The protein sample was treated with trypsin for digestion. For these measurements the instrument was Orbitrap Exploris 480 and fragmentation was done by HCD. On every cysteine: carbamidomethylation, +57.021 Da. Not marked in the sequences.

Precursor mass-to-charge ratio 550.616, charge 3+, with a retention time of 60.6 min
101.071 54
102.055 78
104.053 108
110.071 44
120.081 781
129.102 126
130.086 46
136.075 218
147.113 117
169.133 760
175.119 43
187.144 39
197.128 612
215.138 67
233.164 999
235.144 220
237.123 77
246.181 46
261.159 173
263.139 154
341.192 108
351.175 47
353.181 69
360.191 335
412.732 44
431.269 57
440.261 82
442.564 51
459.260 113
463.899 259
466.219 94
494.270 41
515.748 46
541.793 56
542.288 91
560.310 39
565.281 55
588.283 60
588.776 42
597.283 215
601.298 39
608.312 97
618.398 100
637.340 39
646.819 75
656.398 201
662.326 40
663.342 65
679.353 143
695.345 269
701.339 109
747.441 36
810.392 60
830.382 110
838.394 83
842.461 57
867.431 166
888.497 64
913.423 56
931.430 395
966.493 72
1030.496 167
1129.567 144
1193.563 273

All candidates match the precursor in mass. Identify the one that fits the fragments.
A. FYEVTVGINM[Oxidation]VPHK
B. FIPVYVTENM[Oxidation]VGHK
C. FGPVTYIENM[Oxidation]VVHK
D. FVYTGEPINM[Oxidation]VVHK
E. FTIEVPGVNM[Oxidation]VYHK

B

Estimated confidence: confident
Fragment ions: 147.113 -> y1, 341.192 -> y3, 440.261 -> y4, 701.339 -> y6, 351.175 -> y6^2, 830.382 -> y7, 931.430 -> y8, 466.219 -> y8^2, 1030.496 -> y9, 515.748 -> y9^2, 1193.563 -> y10, 597.283 -> y10^2, 646.819 -> y11^2, 695.345 -> y12^2, 463.899 -> y12^3, 261.159 -> b2, 129.102 -> y1-H2O, 130.086 -> y1-NH3, 637.340 -> y6-CH4SO, 867.431 -> y8-CH4SO, 913.423 -> y8-H2O, 966.493 -> y9-CH4SO, 1129.567 -> y10-CH4SO, 565.281 -> y10-CH4SO^2, 588.283 -> y10-H2O^2, 588.776 -> y10-NH3^2, 663.342 -> y12-CH4SO^2, 233.164 -> a2, 169.133 -> PV-CO internal, 197.128 -> PV internal, 235.144 -> VY-CO internal, 263.139 -> VY internal, 360.191 -> PVY internal, 459.260 -> PVYV internal, 560.310 -> PVYVT internal, 102.055 -> imm(E), 104.053 -> imm(M), 110.071 -> imm(H), 120.081 -> imm(F), 136.075 -> imm(Y)
Likely co-fragmented peptide: IEKEGLTAMANTAFR/3 at m/z 551.29, with 175.119 -> y1, 494.270 -> y4, 608.312 -> y5, 679.353 -> y6, 810.392 -> y7, 842.461 -> b8